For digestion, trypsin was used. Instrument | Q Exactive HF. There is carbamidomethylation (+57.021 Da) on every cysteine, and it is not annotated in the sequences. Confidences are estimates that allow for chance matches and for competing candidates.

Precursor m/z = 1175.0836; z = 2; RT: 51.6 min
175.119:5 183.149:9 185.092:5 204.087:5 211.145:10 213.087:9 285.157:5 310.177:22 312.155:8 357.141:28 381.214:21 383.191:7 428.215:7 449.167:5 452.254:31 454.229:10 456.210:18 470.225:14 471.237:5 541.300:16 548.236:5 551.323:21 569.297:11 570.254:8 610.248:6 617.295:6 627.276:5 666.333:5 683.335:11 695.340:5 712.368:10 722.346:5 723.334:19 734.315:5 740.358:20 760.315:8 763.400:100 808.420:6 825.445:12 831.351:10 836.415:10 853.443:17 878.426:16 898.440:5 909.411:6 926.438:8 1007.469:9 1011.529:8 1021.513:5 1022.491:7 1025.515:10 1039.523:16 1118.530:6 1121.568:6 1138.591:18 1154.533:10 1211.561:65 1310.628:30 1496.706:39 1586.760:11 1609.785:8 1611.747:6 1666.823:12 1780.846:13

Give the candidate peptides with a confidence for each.
LPSGDVNGLWVGFEDPDVAAYK
Confidence in the match: 99%

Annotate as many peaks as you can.
mz,ion
183.149,a_2+
185.092,internal PS
211.145,b_2+
213.087,internal DP
285.157,internal NGL
310.177,y_2+
312.155,internal PDV
357.141,internal PSGD
381.214,y_3+
383.191,internal PDVA
449.167,internal GFED
452.254,y_4+
454.229,internal PDVAA
456.210,internal PSGDV
470.225,b_5+
471.237,internal NGLW
541.300,a_6+
551.323,y_5+
569.297,b_6+
570.254,internal PSGDVN
617.295,internal PDVAAY
683.335,b_7+
712.368,a_8+
722.346,b_8-H2O+
723.334,b_8-NH3+
740.358,b_8+
763.400,y_7+
825.445,a_9+
836.415,b_9-NH3+
853.443,b_9+
878.426,y_8+
1007.469,y_9+
1011.529,a_10+
1021.513,b_10-H2O+
1022.491,b_10-NH3+
1039.523,b_10+
1118.530,y_21++
1121.568,b_11-NH3+
1138.591,b_11+
1154.533,y_10+
1211.561,y_11+
1310.628,y_12+
1496.706,y_13+
1586.760,b_15+
1609.785,y_14+
1666.823,y_15+
1780.846,y_16+

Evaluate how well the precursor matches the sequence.
The error is +8.6 ppm, given a calculated m/z of 1175.0735.

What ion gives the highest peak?
The m/z 763.400 peak is y_7+, meaning the last 7 residues (PDVAAYK), charge 1+.

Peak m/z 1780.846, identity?
You are looking at y_16+ at m/z 1780.846, which corresponds to the last 16 residues (NGLWVGFEDPDVAAYK), charge 1+.